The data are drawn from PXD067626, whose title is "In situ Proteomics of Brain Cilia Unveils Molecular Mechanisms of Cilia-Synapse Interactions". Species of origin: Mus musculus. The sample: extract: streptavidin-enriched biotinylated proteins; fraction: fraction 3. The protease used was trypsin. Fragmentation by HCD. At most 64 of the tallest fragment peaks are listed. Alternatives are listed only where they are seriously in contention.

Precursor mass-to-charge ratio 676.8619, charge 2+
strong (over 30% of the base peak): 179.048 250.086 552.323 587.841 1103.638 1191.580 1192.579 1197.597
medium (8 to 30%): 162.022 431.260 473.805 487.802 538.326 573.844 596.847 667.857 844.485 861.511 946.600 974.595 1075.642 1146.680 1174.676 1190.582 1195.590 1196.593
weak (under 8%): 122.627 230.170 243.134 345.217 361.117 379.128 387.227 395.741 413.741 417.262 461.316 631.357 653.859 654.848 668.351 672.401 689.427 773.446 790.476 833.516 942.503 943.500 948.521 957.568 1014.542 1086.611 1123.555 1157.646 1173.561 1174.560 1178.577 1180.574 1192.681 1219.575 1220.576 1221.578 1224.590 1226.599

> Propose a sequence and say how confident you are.
* [+304.2071]-RVETALEAC[+57.0215] (99%)

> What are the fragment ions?
y1 = 179.048 | int(LE) = 243.134 | y2 = 250.086 | y3-H2O = 361.117 | y3 = 379.128 | b4-NH3^2 = 387.227 | b4^2 = 395.741 | b5^2 = 431.260 | b1 = 461.316 | b6^2 = 487.802 | b7^2 = 552.323 | b8^2 = 587.841 | parent-H2O^2 = 667.857 | parent-NH3^2 = 668.351 | b3-NH3 = 672.401 | b3 = 689.427 | b4-NH3 = 773.446 | b4 = 790.476 | a5 = 833.516 | b5-NH3 = 844.485 | b5 = 861.511 | a6 = 946.600 | b6-NH3 = 957.568 | b6 = 974.595 | a7 = 1075.642 | b7-NH3 = 1086.611 | b7 = 1103.638 | a8 = 1146.680 | b8-NH3 = 1157.646 | b8 = 1174.676

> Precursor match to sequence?
The m/z should be 676.8618 in theory, so the error is +0.2 ppm.

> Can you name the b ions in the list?
b1, b3, b4, b5, b6, b7 and b8.

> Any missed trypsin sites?
1 skipped, after R1.

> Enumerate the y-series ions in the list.
y1, y2 and y3.